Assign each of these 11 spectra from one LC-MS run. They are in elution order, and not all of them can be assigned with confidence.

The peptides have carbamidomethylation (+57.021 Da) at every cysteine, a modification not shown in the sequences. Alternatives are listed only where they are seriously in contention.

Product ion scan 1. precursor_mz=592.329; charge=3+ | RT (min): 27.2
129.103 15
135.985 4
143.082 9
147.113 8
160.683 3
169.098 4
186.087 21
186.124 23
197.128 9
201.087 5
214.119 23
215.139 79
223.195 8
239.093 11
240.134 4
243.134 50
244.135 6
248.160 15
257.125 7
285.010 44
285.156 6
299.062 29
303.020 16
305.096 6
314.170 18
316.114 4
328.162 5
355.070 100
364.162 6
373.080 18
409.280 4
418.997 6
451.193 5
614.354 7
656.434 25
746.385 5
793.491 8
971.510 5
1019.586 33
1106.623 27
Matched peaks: 147.11 y1, 248.16 y2, 656.43 y6, 793.49 y7, 1019.59 y9, 1106.62 y10, 243.13 b2, 314.17 b3, 129.10 y1-H2O, 215.14 a2, 214.12 int. AAA, 257.13 int. AAN, 285.16 int. ANV, 328.16 int. AAAN, 364.16 int. PEH, 409.28 int. PVVI, 451.19 int. SPEH
Match: LEAAANVSPEHPVVITK
Confidence in the match: very high, 99%
Lower-ranked matches: n/a
Mods: none; Chemical formula: C79H131N21O25; Bond coverage: 8 of 16

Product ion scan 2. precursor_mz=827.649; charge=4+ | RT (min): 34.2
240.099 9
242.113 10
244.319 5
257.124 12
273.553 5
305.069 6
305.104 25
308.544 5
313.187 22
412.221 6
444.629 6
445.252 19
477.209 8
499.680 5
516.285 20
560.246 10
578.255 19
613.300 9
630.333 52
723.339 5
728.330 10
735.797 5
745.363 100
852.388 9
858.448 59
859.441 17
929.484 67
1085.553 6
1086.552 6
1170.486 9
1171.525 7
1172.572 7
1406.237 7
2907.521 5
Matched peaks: 445.25 y4, 516.29 y5, 630.33 y6, 745.36 y7, 858.45 y8, 929.48 y9, 1085.55 y11, 257.12 b2, 613.30 b6, 728.33 y7-NH3, 240.10 b2-NH3, 723.34 b7-H2O, 852.39 b8-NH3, 242.11 int. PSG, 412.22 int. PSGVA, 1086.55 y11 M+1
Match: QQGPTTQQPGDYNHLNTGTPSGVAIDNANVGR
Confidence in the match: high, 90%
Lower-ranked matches: n/a
Mods: none; Chemical formula: C137H215N45O51; Bond coverage: 9 of 31

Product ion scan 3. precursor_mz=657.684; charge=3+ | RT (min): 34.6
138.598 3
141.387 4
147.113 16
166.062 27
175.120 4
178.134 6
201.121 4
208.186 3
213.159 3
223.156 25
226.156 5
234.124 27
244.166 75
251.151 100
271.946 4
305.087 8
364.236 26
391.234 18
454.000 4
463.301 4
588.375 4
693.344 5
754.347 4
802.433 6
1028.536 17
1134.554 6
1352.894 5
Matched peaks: 147.11 y1, 244.17 y2, 391.23 y3, 802.43 y7, 1028.54 y9, 251.15 b2, 364.24 b3, 463.30 b4, 226.16 y2-H2O, 223.16 a2, 213.16 int. IV
Match: LHIVEVDHPETNPVFPK
Confidence in the match: very high, 99%
Lower-ranked matches: n/a
Mods: none; Chemical formula: C91H139N23O26; Bond coverage: 8 of 16

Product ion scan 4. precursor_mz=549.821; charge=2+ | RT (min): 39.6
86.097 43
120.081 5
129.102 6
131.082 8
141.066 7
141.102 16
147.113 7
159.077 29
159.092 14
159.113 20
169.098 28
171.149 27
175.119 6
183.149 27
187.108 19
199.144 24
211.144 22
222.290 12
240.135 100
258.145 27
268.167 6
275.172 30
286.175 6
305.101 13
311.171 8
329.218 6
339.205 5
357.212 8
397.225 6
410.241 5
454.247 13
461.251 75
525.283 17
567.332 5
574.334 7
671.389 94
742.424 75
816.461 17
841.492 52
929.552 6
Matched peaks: 147.11 y1, 275.17 y3, 461.25 y4, 574.33 y5, 671.39 y6, 742.42 y7, 841.49 y8, 159.08 b2, 258.15 b3, 357.21 b4, 129.10 y1-H2O, 141.07 b2-H2O, 240.14 b3-H2O, 339.21 b4-H2O, 410.24 b5-H2O, 131.08 a2, 329.22 a4, 141.10 int. AP-CO, 159.11 int. SV-CO, 169.10 int. AP, 171.15 int. VV-CO, 183.15 int. PI-CO, 187.11 int. SV, 199.14 int. VV, 211.14 int. PI, 268.17 int. VAP, 286.18 int. SVV, 397.23 int. PIW, 454.25 int. PIWG, 525.28 int. PIWGA, 86.10 L/I immonium, 159.09 W immonium
Match: ASVVAPIWGAK
Confidence in the match: very high, 99%
Lower-ranked matches: n/a
Mods: none; Chemical formula: C52H83N13O13; Bond coverage: 8 of 10

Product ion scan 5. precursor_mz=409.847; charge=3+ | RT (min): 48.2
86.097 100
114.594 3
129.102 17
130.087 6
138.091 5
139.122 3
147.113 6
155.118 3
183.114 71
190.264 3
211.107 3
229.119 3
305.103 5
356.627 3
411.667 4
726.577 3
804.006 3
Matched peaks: none
Match: unidentified

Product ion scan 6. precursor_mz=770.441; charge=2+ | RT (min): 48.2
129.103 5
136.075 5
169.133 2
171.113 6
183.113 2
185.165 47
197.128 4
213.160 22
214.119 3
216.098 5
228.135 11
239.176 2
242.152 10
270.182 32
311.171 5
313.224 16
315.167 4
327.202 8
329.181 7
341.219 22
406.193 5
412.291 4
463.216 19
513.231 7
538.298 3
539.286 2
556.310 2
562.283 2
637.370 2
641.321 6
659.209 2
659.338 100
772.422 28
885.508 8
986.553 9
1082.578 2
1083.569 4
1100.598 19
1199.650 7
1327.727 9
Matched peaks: 406.19 y4, 463.22 y5, 562.28 y6, 659.34 y7, 772.42 y8, 885.51 y9, 986.55 y10, 1100.60 y11, 1327.73 y14, 213.16 b2, 270.18 b3, 341.22 b4, 129.10 y1-H2O, 641.32 y7-H2O, 1082.58 y11-H2O, 1083.57 y11-NH3, 637.37 b7-H2O, 185.17 a2, 313.22 a4, 169.13 int. PV-CO, 171.11 int. IG, 197.13 int. PV, 214.12 int. VN, 216.10 int. NT, 228.14 int. GAV, 242.15 int. IGA, 311.17 int. NTI-H2O, 315.17 int. VNT, 329.18 int. NTI, 513.23 int. PVGSGD
Match: VIGAVNTIIPVGSGDK
Confidence in the match: very high, 99%
Lower-ranked matches: n/a
Mods: none; Chemical formula: C68H118N18O22; Bond coverage: 11 of 15

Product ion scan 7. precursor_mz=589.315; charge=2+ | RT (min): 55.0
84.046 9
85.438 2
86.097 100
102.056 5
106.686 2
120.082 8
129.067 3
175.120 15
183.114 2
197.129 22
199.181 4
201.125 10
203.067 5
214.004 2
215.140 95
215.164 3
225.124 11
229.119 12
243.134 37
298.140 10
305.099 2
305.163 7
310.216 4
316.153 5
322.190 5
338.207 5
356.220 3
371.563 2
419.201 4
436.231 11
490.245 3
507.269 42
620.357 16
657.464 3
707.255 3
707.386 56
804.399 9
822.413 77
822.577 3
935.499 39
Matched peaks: 175.12 y1, 322.19 y2, 436.23 y3, 507.27 y4, 620.36 y5, 707.39 y6, 822.41 y7, 935.50 y8, 243.13 b2, 356.22 b3, 305.16 y2-NH3, 419.20 y3-NH3, 490.25 y4-NH3, 804.40 y7-H2O, 225.12 b2-H2O, 338.21 b3-H2O, 102.06 a1, 215.14 a2, 183.11 int. SL-H2O, 201.13 int. SL, 203.07 int. DS, 229.12 int. ID, 298.14 int. IDS-H2O, 316.15 int. IDS, 84.05 E-H2O immonium, 86.10 L/I immonium, 120.08 F immonium
Match: ELIDSLANFR
Confidence in the match: very high, 99%
Lower-ranked matches: n/a
Mods: none; Chemical formula: C52H84N14O17; Bond coverage: 8 of 9

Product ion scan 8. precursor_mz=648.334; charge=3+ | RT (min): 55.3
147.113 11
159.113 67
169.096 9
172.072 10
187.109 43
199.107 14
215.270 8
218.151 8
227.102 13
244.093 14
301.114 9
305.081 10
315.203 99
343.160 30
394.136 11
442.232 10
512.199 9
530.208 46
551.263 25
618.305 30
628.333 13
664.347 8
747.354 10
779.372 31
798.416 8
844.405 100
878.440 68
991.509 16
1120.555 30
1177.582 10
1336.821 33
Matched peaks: 147.11 y1, 218.15 y2, 315.20 y3, 618.31 y6, 747.35 y7, 844.41 y8, 187.11 b2, 628.33 b6, 169.10 b2-H2O, 159.11 a2, 199.11 int. PE-CO, 227.10 int. PE, 244.09 int. DQ, 343.16 int. VDQ, 442.23 int. VVDQ, 530.21 int. PESTD
Match: SVVDQVISTAVPESTDPAK
Confidence in the match: high, 90%
Lower-ranked matches: n/a
Mods: none; Chemical formula: C83H139N21O32; Bond coverage: 8 of 18

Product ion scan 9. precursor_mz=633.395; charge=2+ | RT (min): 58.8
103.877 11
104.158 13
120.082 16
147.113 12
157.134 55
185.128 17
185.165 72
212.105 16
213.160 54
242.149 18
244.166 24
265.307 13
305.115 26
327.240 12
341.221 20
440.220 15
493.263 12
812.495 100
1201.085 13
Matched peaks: 147.11 y1, 812.50 y7, 213.16 b2, 341.22 b4, 185.17 a2, 157.13 int. LA-CO, 185.13 int. LA, 212.11 int. PN, 242.15 int. LAG
Match: VLAGIPNVELLK
Confidence in the match: high, 90%
Lower-ranked matches: n/a
Mods: none; Chemical formula: C59H104N14O16; Bond coverage: 4 of 11

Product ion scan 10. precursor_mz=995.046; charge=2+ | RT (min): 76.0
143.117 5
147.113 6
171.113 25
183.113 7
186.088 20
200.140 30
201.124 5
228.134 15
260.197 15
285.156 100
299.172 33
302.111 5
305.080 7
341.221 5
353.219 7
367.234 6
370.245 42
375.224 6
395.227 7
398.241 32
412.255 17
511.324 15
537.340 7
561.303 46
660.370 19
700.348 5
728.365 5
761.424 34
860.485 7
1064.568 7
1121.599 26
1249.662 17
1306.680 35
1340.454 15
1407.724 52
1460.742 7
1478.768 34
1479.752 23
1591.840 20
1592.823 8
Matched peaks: 147.11 y1, 260.20 y2, 375.22 y3, 561.30 y4, 660.37 y5, 761.42 y6, 860.49 y7, 1064.57 y9, 1121.60 y10, 1249.66 y12, 1306.68 y13, 1407.72 y14, 1478.77 y15, 1591.84 y16, 171.11 b2, 285.16 b3, 398.24 b4, 511.32 b5, 1460.74 y15-H2O, 143.12 a2, 370.25 a4, 183.11 int. VT-H2O, 186.09 int. AN, 200.14 int. NI-CO, 201.12 int. VT, 228.13 int. NI, 299.17 int. ANI, 302.11 int. WD, 341.22 int. NIL, 412.26 int. ANIL
Match: VANILATGGAGGFVTVWDLK
Confidence in the match: very high, 99%
Lower-ranked matches: n/a
Mods: none; Chemical formula: C92H145N23O26; Bond coverage: 16 of 19

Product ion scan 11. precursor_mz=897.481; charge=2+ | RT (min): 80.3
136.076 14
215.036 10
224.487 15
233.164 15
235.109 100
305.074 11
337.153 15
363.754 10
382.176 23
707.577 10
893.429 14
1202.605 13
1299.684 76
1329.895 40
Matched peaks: 1299.68 y11, 235.11 b2, 382.18 b3, 136.08 Y immonium
Match: YAFIPPQVDIQDFLK
Confidence in the match: low, 60%
Lower-ranked matches: n/a

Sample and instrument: The material is from Sordaria macrospora. The study compares the proteomes of wild-type Sordaria macrospora sexual spores (ascospores) and vegetative mycelium to understand spore stress resistance. Three biological replicates per stage were analysed by label-free quantitative LC-MS after gel fractionation of each sample. Mycelium (liquid SWG, 4 days) or ascospores (solid SWG, 9-12 days) ground in liquid nitrogen, lysed; 12% SDS-PAGE lanes cut into 6 slices, in-gel digestion, C18 STAGE tips; nanoLC C18 on Q Exactive HF, data-dependent top-10 HCD. Conditions of this sample: genotype: wild type; medium: SWG medium. Enzyme used for proteolysis: trypsin. MS2 spectra: HCD, acquired on Q Exactive HF.